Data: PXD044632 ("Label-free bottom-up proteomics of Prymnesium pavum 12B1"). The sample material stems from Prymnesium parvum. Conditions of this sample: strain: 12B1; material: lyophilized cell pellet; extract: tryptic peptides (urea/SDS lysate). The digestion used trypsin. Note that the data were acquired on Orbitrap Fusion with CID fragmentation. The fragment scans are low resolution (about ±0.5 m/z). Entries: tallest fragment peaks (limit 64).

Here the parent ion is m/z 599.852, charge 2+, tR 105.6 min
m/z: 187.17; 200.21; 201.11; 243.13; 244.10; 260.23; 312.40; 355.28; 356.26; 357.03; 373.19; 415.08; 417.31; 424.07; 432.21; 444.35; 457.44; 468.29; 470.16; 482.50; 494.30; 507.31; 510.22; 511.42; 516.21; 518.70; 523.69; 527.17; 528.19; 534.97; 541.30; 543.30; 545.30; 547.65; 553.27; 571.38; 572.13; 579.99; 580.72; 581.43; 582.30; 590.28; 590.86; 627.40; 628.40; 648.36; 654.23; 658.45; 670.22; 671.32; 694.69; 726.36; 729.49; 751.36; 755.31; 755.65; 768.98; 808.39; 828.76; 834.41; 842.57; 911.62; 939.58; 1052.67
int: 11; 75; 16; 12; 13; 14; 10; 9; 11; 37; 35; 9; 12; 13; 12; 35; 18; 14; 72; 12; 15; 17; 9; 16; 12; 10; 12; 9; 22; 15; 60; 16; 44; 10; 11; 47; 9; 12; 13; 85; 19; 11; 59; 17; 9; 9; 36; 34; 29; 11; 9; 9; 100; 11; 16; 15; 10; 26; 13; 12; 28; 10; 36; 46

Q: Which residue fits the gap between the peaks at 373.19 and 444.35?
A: Gap 71.16: alanine (A), residue mass 71.04.

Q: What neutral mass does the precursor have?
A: By the relation M = (m/z − 1.00728) × 2, M is 1197.689 Da.

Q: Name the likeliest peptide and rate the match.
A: (+42.01)-ADQLALTALLK, almost certain

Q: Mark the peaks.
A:
243.13: y2-NH3
260.23: y2
355.28: y3-H2O
356.26: y3-NH3 or y7-H2O²⁺
357.03: b3
373.19: y3
444.35: y4
470.16: b4
541.30: b5
543.30: y10²⁺
545.30: y5
590.86: parent-H2O²⁺
654.23: b6
658.45: y6
729.49: y7
755.31: b7
808.39: b8-H2O
842.57: y8
939.58: b9
1052.67: b10

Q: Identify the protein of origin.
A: UTP-monosaccharide-1-phosphate uridylyltransferase (AB1Y20_004772, A0AB34IZT6), residues 2 to 12.

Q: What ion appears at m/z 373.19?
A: Assignment for m/z 373.19: y3, i.e. the last 3 residues (LLK), charge 1+.

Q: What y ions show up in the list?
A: y2, y3, y4, y5, y6, y7, y8 and y10.